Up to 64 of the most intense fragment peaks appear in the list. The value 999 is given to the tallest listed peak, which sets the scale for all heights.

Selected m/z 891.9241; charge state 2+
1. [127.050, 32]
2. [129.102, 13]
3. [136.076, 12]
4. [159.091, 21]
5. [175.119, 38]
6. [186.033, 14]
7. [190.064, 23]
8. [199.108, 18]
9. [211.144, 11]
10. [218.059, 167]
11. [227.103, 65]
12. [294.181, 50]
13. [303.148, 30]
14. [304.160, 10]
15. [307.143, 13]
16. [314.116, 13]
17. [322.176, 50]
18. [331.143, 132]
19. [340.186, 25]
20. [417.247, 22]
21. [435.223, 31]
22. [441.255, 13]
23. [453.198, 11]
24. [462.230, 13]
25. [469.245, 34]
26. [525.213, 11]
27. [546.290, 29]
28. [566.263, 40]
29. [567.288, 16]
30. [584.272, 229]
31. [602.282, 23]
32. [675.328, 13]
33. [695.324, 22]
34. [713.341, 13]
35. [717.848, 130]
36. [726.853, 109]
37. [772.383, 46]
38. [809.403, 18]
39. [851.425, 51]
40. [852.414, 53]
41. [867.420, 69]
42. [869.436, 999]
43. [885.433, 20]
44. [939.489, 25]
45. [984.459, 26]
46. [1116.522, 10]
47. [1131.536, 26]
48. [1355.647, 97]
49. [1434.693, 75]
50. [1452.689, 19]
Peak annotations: 175.119 -> y1 | 304.160 -> y2 | 417.247 -> y3 | 546.290 -> y4 | 675.328 -> y5 | 772.383 -> y6 | 869.436 -> y7 | 435.223 -> y7++ | 984.459 -> y8 | 1131.536 -> y9 | 566.263 -> y9++ | 1355.647 -> y11 | 1452.689 -> y12 | 726.853 -> y12++ | 218.059 -> b2 | 331.143 -> b3 | 851.425 -> y7-H2O | 852.414 -> y7-NH3 | 1434.693 -> y12-H2O | 717.848 -> y12-H2O++ | 190.064 -> a2 | 303.148 -> a3 | 199.108 -> int PE-CO | 211.144 -> int LP | 227.103 -> int PE | 322.176 -> int LPE(-h2o) | 453.198 -> int PPEE | 469.245 -> int PE(-h2o)IF | 584.272 -> int PE(-h2o)IFD | 695.324 -> int PPEELE
First choice: C(cam)GLPE(-h2o)IFDPPEELER
Confidence: 0.85
Also possible: -
Modifications: carbamidomethylation on C1 and dehydration on E5
Molecular formula: C79H119N19O26S
Monoisotopic mass: 1781.8294 Da
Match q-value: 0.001
Organism: Homo sapiens

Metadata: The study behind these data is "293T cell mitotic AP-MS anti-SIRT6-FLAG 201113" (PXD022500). Origin (species): Homo sapiens. Conditions of this sample: strain: HEK293T; material: cells; treatment: paclitaxel (mitotic arrest); time: mitosis; medium: DMEM with 10% fetal bovine serum; extract: anti-FLAG immunoprecipitation, in-gel digest. The proteins were cleaved with trypsin. The fragmentation method was HCD, and the measurements were made on Q Exactive HF.